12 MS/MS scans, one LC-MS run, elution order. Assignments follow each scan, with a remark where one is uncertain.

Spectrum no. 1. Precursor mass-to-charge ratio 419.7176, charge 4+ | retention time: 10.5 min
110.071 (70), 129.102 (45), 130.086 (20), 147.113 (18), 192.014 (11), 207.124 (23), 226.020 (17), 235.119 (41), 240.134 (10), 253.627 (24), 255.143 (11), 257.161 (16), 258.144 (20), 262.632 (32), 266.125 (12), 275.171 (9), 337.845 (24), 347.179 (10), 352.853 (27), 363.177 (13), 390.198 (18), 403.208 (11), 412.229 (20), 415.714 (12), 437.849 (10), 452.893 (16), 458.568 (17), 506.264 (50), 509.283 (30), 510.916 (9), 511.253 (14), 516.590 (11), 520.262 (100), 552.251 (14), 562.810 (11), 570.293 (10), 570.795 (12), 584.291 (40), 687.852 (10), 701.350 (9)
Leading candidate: EREHPRPHQPHQK - very high, 99%
Peaks accounted for: 110.071 [Imm-H], 129.102 [y1-H2O], 130.086 [y1-NH3], 147.113 [y1], 207.124 [int(HP-CO)], 235.119 [int(HP)], 255.143 [y4^2], 257.161 [y2-H2O], 258.144 [y2-NH3], 266.125 [int(HQ)], 275.171 [y2], 347.179 [b8^3], 363.177 [int(PHQ)], 403.208 [b6^2], 412.229 [y3], 509.283 [y4], 511.253 [b8-H2O^2], 520.262 [b8^2], 552.251 [b4], 562.810 [y9^2], 584.291 [b9^2], 701.350 [b11^2]

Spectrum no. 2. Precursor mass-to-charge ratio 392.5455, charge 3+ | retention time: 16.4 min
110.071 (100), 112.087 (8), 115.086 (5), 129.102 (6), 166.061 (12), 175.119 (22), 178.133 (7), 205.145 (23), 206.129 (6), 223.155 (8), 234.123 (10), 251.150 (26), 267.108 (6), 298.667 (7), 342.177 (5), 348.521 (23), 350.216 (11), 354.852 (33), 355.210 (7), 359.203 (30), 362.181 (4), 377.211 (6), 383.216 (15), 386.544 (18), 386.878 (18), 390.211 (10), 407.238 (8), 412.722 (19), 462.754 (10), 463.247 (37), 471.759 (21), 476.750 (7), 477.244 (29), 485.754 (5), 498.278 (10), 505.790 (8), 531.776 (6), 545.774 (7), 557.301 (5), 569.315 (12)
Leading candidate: unknown

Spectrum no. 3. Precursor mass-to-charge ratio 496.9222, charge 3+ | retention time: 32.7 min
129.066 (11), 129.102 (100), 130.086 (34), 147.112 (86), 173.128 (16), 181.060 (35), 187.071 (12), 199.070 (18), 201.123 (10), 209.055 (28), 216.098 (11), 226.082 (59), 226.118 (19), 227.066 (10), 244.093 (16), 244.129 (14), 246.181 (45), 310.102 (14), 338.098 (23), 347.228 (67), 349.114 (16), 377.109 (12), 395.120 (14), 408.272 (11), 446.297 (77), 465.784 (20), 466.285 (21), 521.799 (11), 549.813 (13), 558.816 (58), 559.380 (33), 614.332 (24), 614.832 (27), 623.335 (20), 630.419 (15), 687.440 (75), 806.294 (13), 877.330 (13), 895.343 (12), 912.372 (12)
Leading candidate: ENEGEDKGAIVTVK - very high, 99%
Peaks accounted for: 129.066 [int(GA)], 129.102 [y1-H2O], 130.086 [y1-NH3], 147.112 [y1], 173.128 [int(VT-CO)], 187.071 [int(EG)], 201.123 [int(VT)], 216.098 [a2], 226.082 [b2-H2O], 227.066 [b2-NH3], 244.093 [b2], 244.129 [int(DK)], 246.181 [y2], 347.228 [y3], 408.272 [y8^2], 446.297 [y4], 465.784 [y9^2], 466.285 [y9^2 M+1], 549.813 [y11-H2O^2], 558.816 [y11^2], 559.380 [y5], 614.332 [y12-H2O^2], 614.832 [y12-H2O^2 M+1], 623.335 [y12^2], 630.419 [y6], 687.440 [y7], 912.372 [b9-H2O]

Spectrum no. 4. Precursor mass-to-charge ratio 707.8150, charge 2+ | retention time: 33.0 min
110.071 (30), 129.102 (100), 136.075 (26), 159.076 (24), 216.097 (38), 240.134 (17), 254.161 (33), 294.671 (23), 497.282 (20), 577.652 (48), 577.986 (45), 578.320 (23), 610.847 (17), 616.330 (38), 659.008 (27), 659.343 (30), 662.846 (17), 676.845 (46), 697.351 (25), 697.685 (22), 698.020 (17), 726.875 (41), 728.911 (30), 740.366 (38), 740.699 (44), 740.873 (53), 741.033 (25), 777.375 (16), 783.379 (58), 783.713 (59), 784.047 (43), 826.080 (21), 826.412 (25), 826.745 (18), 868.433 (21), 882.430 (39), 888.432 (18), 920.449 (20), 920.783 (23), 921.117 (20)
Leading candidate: AGGKPNDYGYGTGGT - low, 60%
Peaks accounted for: 136.075 [Imm-Y], 159.076 [y2-H2O], 216.097 [y3-H2O]

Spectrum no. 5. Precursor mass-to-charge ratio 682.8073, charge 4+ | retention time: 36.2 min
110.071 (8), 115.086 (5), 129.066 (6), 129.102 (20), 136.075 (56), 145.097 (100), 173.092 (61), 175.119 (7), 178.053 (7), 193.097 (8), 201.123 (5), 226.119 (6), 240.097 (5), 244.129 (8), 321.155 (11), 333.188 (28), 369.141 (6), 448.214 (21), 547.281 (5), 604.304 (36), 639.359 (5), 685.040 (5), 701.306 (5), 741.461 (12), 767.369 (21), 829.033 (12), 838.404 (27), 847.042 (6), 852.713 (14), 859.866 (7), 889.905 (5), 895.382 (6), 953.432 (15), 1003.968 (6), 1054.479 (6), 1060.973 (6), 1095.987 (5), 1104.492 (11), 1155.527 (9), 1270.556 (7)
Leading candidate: TAAGGYSDDINKQHDTTN(+0.98)AYGVDTGR - very high, 99%
Peaks accounted for: 110.071 [Imm-H], 129.066 [int(AG)], 136.075 [Imm-Y], 145.097 [a2], 173.092 [b2], 175.119 [y1], 226.119 [b3-H2O], 244.129 [b3], 333.188 [y3], 448.214 [y4], 547.281 [y5], 604.304 [y6], 767.369 [y7], 829.033 [y23^3], 838.404 [y8], 852.713 [y24^3], 953.432 [y9], 1054.479 [y10], 1060.973 [y19^2], 1095.987 [y20-NH3^2], 1104.492 [y20^2], 1155.527 [y11], 1270.556 [y12]

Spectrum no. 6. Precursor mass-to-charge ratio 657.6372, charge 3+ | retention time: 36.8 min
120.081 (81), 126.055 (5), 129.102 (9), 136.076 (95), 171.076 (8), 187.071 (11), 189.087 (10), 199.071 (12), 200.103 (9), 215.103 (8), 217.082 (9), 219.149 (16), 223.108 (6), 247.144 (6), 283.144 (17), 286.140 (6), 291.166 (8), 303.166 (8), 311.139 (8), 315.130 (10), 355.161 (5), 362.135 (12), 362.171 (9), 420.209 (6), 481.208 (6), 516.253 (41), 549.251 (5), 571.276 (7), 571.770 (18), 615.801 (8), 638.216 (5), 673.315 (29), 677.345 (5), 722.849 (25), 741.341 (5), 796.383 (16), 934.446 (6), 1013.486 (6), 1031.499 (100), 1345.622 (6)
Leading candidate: ESYFVDAQPQ(+0.98)QKEEGSK - low, 55%; or ESYFVDAQPQQ(+0.98)KEEGSK - low, 40%
These differ only in where the modification sits.
Peaks accounted for for the first candidate: 120.081 [Imm-F], 129.102 [y1-H2O], 136.076 [Imm-Y], 187.071 [int(DA)], 189.087 [a2], 199.071 [b2-H2O], 200.103 [int(AQ)], 215.103 [int(VD)], 217.082 [b2], 219.149 [int(FV-CO)], 247.144 [int(FV)], 283.144 [int(YF-CO)], 286.140 [int(VDA)], 291.166 [y3], 311.139 [int(YF)], 315.130 [int(DAQ)], 355.161 [int(QPQ(+0.98))], 362.135 [b3-H2O], 362.171 [int(FVD)], 420.209 [y4], 516.253 [y9^2], 549.251 [y5], 571.276 [y10-H2O^2], 571.770 [y10-NH3^2], 615.801 [y11^2], 673.315 [y12^2], 677.345 [y6], 722.849 [y13^2], 741.341 [int(PQ(+0.98)QKEE)], 796.383 [y14^2], 934.446 [y8], 1013.486 [y9-H2O], 1031.499 [y9], 1345.622 [y12]

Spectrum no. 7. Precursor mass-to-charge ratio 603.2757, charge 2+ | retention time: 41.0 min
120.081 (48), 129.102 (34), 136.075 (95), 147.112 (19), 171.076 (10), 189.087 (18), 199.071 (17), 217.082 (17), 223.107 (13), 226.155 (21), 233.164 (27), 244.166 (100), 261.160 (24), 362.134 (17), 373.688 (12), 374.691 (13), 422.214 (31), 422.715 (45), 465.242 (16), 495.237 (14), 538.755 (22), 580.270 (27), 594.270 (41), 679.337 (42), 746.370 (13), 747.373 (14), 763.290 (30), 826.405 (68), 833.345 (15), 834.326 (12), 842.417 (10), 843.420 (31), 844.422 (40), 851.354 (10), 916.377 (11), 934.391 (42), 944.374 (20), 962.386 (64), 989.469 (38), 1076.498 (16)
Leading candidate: ESYFVDAQPK and a sodium ion in place of a proton (+21.982 Da), position not fixed by the fragments - high, 90%
Peaks accounted for: 120.081 [Imm-F], 129.102 [y1-H2O], 136.075 [Imm-Y], 147.112 [y1], 189.087 [a2], 199.071 [b2-H2O], 217.082 [b2], 226.155 [y2-H2O], 244.166 [y2], 362.134 [b3-H2O], 495.237 [y8^2], 538.755 [y9^2], 580.270 [y5], 594.270 [parent-H2O^2], 679.337 [y6], 763.290 [b6], 826.405 [y7], 834.326 [b7], 934.391 [a8], 944.374 [b8-H2O], 962.386 [b8], 989.469 [y8], 1076.498 [y9]

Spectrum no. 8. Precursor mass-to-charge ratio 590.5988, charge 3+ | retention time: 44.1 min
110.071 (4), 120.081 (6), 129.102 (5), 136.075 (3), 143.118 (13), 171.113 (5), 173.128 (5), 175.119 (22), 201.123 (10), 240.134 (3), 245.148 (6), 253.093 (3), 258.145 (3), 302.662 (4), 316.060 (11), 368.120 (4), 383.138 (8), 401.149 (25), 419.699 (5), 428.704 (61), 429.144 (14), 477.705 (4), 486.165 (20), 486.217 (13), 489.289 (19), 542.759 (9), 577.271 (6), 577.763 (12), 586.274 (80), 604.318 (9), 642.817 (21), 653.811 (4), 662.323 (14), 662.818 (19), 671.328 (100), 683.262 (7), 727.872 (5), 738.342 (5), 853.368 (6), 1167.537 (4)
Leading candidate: C(+39.99)GDIGISIDHDDGTRR - moderate, 70%
Peaks accounted for: 110.071 [Imm-H], 143.118 [int(IG-CO)], 171.113 [int(IG)], 173.128 [int(IS-CO)], 175.119 [y1], 201.123 [int(IS)], 240.134 [int(GIS-H2O)], 245.148 [y4^2], 253.093 [int(DH)], 258.145 [int(GIS)], 302.662 [y5^2], 316.060 [b3], 368.120 [int(DHD)], 401.149 [a4], 419.699 [y7-H2O^2], 428.704 [y7^2], 429.144 [b4], 477.705 [y8-NH3^2], 486.165 [b5], 486.217 [y8^2], 489.289 [y4], 542.759 [y9^2], 577.271 [y10-H2O^2], 577.763 [y10-NH3^2], 586.274 [y10^2], 604.318 [y5], 642.817 [y11^2], 662.323 [y12-H2O^2], 662.818 [y12-NH3^2], 671.328 [y12^2], 727.872 [y13^2]

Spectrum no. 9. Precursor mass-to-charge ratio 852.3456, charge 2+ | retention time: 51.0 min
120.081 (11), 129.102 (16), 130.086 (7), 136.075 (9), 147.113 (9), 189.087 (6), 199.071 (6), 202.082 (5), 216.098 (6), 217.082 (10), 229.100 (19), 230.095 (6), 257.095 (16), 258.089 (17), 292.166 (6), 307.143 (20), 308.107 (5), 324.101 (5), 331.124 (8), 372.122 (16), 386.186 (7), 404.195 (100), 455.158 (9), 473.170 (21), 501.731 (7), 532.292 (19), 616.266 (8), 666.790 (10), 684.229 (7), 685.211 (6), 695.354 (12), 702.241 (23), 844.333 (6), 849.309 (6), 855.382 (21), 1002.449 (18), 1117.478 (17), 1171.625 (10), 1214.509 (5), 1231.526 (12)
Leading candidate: C(+39.99)LDTNDFC(+57.02)YKPC(+57.02)K - moderate, 75%
Peaks accounted for: 120.081 [Imm-F], 129.102 [y1-H2O], 130.086 [y1-NH3], 136.075 [Imm-Y], 147.113 [y1], 189.087 [int(DT-CO)], 199.071 [int(DT-H2O)], 216.098 [int(TN)], 217.082 [int(DT)], 229.100 [a2], 230.095 [int(PC(+57.02)-CO)], 257.095 [b2], 258.089 [int(PC(+57.02))], 292.166 [int(YK)], 307.143 [y2], 308.107 [int(FC(+57.02))], 324.101 [int(C(+57.02)Y)], 331.124 [int(DTN)], 372.122 [b3], 386.186 [y3-H2O], 404.195 [y3], 455.158 [b4-H2O], 473.170 [b4], 501.731 [y7^2], 532.292 [y4], 616.266 [y9^2], 666.790 [y10^2], 684.229 [b6-H2O], 685.211 [b6-NH3], 695.354 [y5], 702.241 [b6], 849.309 [b7], 855.382 [y6], 1002.449 [y7], 1117.478 [y8], 1214.509 [y9-NH3], 1231.526 [y9]

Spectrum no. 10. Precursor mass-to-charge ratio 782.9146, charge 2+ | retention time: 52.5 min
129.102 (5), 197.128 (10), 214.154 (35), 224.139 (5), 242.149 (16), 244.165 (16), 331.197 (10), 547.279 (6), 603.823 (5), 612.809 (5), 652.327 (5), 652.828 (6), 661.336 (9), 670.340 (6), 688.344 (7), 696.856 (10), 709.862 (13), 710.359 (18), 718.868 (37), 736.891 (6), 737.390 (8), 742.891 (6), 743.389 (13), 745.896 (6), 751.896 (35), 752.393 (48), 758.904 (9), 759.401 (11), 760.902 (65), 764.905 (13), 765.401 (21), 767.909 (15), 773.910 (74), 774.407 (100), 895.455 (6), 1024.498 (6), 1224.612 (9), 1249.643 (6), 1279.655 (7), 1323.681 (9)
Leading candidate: QIVTVEGGLSVISPK plus a calcium ion in place of two protons (+37.947 Da), site not determined - low, 40%
Peaks accounted for: 129.102 [y1-H2O], 214.154 [a2], 224.139 [b2-H2O], 242.149 [b2], 244.165 [y2], 331.197 [y3], 612.809 [y12^2], 773.910 [parent-H2O^2], 774.407 [parent-NH3^2], 1024.498 [y10], 1224.612 [y12], 1323.681 [y13]

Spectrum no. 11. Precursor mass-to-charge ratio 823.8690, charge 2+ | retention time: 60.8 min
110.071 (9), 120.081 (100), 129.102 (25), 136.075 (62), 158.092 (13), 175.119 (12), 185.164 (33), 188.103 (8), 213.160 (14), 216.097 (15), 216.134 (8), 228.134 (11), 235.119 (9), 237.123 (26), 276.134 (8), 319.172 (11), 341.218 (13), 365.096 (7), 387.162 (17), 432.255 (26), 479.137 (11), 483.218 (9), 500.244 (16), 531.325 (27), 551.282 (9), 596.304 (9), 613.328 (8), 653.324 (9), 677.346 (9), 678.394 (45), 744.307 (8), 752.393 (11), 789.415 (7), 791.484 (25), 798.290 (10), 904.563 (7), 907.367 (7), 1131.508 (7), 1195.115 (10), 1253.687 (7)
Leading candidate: NTGNLLGVC(+57.02)GM(+15.99)NYFA - high, 90%
Peaks accounted for: 120.081 [Imm-F], 136.075 [Imm-Y], 188.103 [a2], 216.097 [b2], 228.134 [int(NL)], 237.123 [y2], 341.218 [int(NLL)], 365.096 [int(C(+57.02)GM(+15.99))], 387.162 [b4], 479.137 [int(C(+57.02)GM(+15.99)N)], 483.218 [b5-NH3], 500.244 [b5], 596.304 [b6-NH3], 613.328 [b6], 653.324 [b7-NH3], 752.393 [b8-NH3]

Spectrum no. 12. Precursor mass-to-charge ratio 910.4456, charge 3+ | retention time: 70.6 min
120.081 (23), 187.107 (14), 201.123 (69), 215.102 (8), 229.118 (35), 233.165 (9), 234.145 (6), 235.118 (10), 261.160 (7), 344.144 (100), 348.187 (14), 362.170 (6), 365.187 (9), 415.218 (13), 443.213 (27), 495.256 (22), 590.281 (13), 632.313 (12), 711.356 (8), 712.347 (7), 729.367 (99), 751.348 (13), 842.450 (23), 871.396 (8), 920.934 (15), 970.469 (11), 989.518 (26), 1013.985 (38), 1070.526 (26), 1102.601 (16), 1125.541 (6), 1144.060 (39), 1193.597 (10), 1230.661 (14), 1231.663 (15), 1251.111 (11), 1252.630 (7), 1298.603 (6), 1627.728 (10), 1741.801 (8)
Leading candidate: DLDVFLSVVDMNEGALFLPHFNSK + a sodium ion in place of a proton (+21.982 Da) (site open) - high, 90%
Peaks accounted for: 120.081 [Imm-F], 187.107 [int(SV)], 201.123 [a2], 215.102 [int(DV)], 229.118 [b2], 233.165 [int(FL-CO)], 234.145 [y2], 235.118 [int(PH)], 261.160 [int(FL)], 344.144 [b3], 348.187 [y3], 362.170 [int(DVF)], 365.187 [y6^2], 415.218 [a4], 443.213 [b4], 495.256 [y4], 590.281 [b5], 632.313 [y5], 711.356 [y6-H2O], 729.367 [y6], 842.450 [y7], 871.396 [y15^2], 920.934 [y16^2], 970.469 [y17^2], 989.518 [y8], 1013.985 [y18^2], 1070.526 [y19^2], 1102.601 [y9], 1125.541 [b10], 1144.060 [y20^2], 1193.597 [y21^2], 1230.661 [y11], 1231.663 [y11 M+1], 1251.111 [y22^2], 1627.728 [b15], 1741.801 [y15]

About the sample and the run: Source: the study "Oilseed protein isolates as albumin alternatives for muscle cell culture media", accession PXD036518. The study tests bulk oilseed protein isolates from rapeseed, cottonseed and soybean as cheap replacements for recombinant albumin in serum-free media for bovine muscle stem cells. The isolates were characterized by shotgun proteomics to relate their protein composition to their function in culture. Sample conditions: organism: Glycine max; material: soybean protein isolate; extract: alkaline extraction, acid precipitation, soluble at pH 7.2, ultrafiltration 3 kDa. The digest was prepared with trypsin. Measured on Orbitrap Exploris 480 (HCD).